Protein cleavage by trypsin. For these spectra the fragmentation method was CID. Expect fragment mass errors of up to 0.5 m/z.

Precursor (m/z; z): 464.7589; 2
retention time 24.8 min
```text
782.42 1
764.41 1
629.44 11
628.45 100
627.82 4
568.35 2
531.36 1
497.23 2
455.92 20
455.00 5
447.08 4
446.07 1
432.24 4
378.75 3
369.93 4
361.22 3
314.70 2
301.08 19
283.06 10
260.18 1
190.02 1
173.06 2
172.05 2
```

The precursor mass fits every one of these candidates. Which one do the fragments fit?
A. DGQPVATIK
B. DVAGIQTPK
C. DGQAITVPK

Best fit: A

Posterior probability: 99%
Matched peaks: 260.18 = y2 +IK, 361.22 = y3 +T, 432.24 = y4 +A, 628.45 = y6 +PV, 314.70 = y6 2+, 378.75 = y7 2+ +Q, 173.06 = b2 +DG, 301.08 = b3 +Q, 497.23 = b5 +PV, 568.35 = b6 +A, 782.42 = b8 +TI, 369.93 = y7-H2O 2+, 283.06 = b3-H2O, 764.41 = b8-H2O, 455.92 = precursor-H2O 2+, 629.44 = y6 13C